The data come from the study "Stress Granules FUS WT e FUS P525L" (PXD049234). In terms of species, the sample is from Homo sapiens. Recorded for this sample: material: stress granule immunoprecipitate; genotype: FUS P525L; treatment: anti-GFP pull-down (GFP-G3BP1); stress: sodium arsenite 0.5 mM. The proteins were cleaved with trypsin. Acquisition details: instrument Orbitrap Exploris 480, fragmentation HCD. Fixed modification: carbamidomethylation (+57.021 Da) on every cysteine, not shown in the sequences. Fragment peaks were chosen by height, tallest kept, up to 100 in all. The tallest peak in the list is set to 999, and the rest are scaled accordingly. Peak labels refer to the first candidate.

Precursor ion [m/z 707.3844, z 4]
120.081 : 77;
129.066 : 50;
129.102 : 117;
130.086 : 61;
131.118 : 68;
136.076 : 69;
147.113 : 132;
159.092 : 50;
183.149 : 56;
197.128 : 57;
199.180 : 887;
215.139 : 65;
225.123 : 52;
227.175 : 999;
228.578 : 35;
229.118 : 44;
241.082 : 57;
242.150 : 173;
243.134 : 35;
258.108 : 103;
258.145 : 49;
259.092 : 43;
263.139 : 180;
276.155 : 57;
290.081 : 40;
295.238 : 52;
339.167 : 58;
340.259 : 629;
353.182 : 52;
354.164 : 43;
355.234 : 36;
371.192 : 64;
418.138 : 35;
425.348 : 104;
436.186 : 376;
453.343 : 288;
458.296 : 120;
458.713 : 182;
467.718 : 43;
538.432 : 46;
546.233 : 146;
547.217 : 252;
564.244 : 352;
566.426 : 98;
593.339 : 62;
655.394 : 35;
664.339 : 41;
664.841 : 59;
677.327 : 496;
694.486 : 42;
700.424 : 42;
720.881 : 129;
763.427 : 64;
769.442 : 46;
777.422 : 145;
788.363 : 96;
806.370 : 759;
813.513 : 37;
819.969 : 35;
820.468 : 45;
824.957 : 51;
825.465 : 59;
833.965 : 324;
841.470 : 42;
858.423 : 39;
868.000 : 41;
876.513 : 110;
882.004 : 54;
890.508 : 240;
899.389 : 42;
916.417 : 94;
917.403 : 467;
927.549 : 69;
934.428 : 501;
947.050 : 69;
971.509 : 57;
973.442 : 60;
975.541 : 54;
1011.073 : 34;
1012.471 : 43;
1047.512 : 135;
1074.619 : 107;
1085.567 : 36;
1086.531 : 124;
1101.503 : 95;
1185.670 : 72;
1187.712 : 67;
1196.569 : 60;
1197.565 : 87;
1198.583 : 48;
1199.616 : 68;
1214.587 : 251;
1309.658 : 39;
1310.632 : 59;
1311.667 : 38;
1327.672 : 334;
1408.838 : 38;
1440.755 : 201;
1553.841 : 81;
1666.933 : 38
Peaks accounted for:
b2 227.18
a2 199.18
y6 806.37
b3 340.26
y7 934.43
y5 677.33
y7-NH3 917.40
y3 436.19
y4 564.24
b14^2 833.97
b4 453.34
y4-NH3 547.22
b15^2 890.51
y7-H2O^2 458.71
internal-LQ 242.15
y4-H2O 546.23
y8 1047.51
y1 147.11
y1-H2O 129.10
a4 425.35
internal-QE 258.11
b5 566.43
y6-H2O 788.36
y7-H2O 916.42
b16^2 947.05
internal-EL-CO 215.14
internal-LQE 371.19
y1-NH3 130.09
b14-H2O^2 isotope 825.47
y5^2 339.17
y2 276.16
internal-EE-H2O 241.08
internal-LQE-H2O 353.18
internal-EL-H2O 225.12
b14-H2O^2 824.96
y2-H2O 258.15
a5 538.43
b13^2 769.44
internal-EV 229.12
internal-EE 259.09
y7^2 467.72
b6 694.49
internal-CE 290.08
b12 1408.84
b14 1666.93
internal-LLQ 355.23
b11^2 655.39
internal-EL 243.13
internal-QCE 418.14
b17^2 1011.07
Ranked matches:
1. LLLLLQDKDKEVEELLQEIQCEK, secure
Molecular formula: C124H212N30O42S | Precursor error: -0.4 ppm | Matched intensity: 70% | Backbone bonds with an ion: 17 of 22 | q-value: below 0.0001 | Protein: Outer dense fiber protein 2 (ODF2, Q5BJF6) | Residues: 307-329 | Taxon: Homo sapiens